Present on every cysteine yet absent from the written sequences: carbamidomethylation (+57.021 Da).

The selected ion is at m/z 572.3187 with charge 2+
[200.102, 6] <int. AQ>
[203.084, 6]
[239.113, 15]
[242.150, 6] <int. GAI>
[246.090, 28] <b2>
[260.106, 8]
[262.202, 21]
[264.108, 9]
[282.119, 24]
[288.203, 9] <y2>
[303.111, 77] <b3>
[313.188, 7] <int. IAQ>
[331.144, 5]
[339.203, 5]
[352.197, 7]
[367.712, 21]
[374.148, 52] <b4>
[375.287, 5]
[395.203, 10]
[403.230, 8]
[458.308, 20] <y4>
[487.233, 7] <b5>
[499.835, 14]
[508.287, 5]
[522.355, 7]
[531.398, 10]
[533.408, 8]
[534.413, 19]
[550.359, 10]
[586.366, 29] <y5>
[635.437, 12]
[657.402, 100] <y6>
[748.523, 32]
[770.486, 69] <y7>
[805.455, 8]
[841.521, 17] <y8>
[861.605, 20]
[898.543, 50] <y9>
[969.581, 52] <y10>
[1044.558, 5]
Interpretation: (carb)-MAGAIAQGLIR
Probability correct: 99%
Close rivals: none in contention
Mods: carbamylation on the N-terminus
Chemical formula: C48H86N16O14S
Calculated mass: 1142.6230 Da
Precursor error: -0.1 ppm
Cleavages seen: 8 of 10
Species: Homo sapiens
Precursor neutral mass: 1142.623 Da
Residues the ladder does not order: G8-L9, I10-R11

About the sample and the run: Sample origin: Homo sapiens. Sample conditions: strain: BT-474; material: cultured breast cancer cells; extract: full proteome, hydrophilic strong anion exchange fractionation; fraction: 1. The digestion used trypsin. The peptide ions were fragmented by HCD.